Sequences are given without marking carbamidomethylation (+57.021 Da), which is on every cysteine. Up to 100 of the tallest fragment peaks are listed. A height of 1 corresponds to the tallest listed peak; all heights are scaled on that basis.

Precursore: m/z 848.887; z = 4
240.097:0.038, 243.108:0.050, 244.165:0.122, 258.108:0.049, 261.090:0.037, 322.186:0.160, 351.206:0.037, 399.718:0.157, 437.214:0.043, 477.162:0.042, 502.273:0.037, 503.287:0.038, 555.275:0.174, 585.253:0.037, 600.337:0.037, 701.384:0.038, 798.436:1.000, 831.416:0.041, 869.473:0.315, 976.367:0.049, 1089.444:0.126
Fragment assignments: 240.097 (internal QE-H2O) | 243.108 (internal NQ) | 244.165 (y2) | 258.108 (internal QE) | 261.090 (internal EM) | 399.718 (y7++) | 477.162 (b4) | 555.275 (internal PTVQE) | 600.337 (y5) | 701.384 (y6) | 798.436 (y7) | 869.473 (y8) | 976.367 (b8) | 1089.444 (b9)
Leading candidate: SEMENQEQIEESKEQESSSGGSLAPTVQEPK
Confidence: strong, 90%
Alternatives: nothing close
Mods: none
Formula: C137H222N38O60S
Theoretical neutral mass: 3391.5209 Da
Share of listed intensity explained: 85%
Backbone bonds with an ion: 8 of 30
Protein match: Protein disulfide-isomerase TMX3 (Tmx3, Q8BXZ1)
Taxon: Mus musculus
Residues the ladder does not order: S1-E4, N5-Q8, E10-L23, V27-E29, P30-K31

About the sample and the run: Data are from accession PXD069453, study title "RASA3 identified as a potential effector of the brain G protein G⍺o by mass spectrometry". Organism: Mus musculus. The sample: material: whole brain lysate immunoprecipitate; treatment: anti-Gαo IP, GDP; dose: 100 µM nucleotide; extract: gel plug in-gel tryptic digest. Proteins were digested with trypsin. Which instrument? Q Exactive Plus.